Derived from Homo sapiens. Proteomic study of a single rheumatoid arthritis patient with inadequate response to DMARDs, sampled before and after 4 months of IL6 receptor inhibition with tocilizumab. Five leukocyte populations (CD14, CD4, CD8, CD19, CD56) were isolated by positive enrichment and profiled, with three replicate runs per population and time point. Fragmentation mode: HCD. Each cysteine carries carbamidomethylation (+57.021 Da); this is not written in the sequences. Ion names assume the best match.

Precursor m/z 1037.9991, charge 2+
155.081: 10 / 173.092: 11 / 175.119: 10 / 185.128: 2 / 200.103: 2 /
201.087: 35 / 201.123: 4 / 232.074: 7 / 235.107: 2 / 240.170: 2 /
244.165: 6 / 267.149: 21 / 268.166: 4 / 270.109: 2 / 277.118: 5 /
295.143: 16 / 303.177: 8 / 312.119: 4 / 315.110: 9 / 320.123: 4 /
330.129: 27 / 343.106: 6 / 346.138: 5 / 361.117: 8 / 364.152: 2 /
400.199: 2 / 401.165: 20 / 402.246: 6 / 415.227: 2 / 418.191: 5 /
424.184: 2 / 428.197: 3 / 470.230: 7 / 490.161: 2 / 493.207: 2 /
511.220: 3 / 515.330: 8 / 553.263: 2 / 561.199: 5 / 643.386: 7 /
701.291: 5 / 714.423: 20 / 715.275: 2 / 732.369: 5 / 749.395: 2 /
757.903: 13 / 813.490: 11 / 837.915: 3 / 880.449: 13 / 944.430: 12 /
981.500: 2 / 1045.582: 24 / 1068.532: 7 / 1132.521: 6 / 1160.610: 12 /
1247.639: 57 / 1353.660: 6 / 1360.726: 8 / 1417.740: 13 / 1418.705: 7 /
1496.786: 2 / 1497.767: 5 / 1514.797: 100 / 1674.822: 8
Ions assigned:
155.08,int. PG
173.09,a2
175.12,y1
200.10,int. AQ
201.09,b2
201.12,int. IS
232.07,int. AC
268.17,int. PGI
303.18,y2
312.12,b3-18
315.11,int. CPG
330.13,b3
343.11,int. EAC-18
361.12,int. EAC
401.17,b4
402.25,y3
428.20,int. CPGI
490.16,int. EEAC
515.33,y4
561.20,b5
643.39,y5
714.42,y6
715.28,b7
749.40,y14-17^2
757.90,y14^2
813.49,y7
837.92,y15^2
1045.58,y9
1160.61,y10
1247.64,y11
1360.73,y12
1417.74,y13
1496.79,y14-18
1497.77,y14-17
1514.80,y14
1674.82,y15
Top hit: AEEACPGISDTMVAQLVQR
Confidence in the match: 99%
Modified residues: only the fixed ones; Formula: C85H143N25O31S2; Calculated mass: 2073.9823 Da; Error: +0.6 ppm; Explained intensity: 75%; Bonds covered: 16 of 18; Protein: Serine/threonine-protein kinase 24 (STK24, Q9Y6E0); Residues: 411-429; Taxon: Homo sapiens; Order not shown by the fragments: A1-E2, T11-M12